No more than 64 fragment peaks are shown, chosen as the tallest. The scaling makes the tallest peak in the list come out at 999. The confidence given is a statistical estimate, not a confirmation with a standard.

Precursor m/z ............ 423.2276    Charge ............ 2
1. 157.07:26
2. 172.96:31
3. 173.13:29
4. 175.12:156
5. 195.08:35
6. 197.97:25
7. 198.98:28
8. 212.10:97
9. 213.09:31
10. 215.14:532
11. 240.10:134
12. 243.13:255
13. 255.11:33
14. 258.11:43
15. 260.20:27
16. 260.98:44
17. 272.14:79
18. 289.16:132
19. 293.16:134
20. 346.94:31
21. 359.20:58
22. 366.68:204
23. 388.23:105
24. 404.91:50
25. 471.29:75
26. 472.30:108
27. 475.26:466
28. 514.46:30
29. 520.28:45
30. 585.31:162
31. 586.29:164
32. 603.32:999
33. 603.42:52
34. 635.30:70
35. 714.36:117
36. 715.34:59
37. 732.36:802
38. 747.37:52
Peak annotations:
175.12: y1
289.16: y2
388.23: y3
475.26: y4
603.32: y5
732.36: y6
243.13: b2
272.14: y2-NH3
585.31: y5-H2O
586.29: y5-NH3
293.16: y5-H2O²⁺
714.36: y6-H2O
715.34: y6-NH3
215.14: a2
240.10: int(EQ-H2O)
258.11: int(EQ)
First choice: IEQSVNR
P(correct): 99%
Modified residues: none
Monoisotopic mass: 844.4403 Da
Precursor mass error: +0.4 ppm
Share of listed intensity explained: 79%
Order taken from the database: none

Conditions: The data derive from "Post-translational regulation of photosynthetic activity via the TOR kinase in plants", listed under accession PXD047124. The origin of the sample is Nicotiana benthamiana. Sample conditions: material: leaf; treatment: biotin labelling; time: 30 min; extract: streptavidin enrichment of biotinylated proteins. Enzymatic digestion was performed using trypsin. MS instrument: Q Exactive | fragmentation: HCD.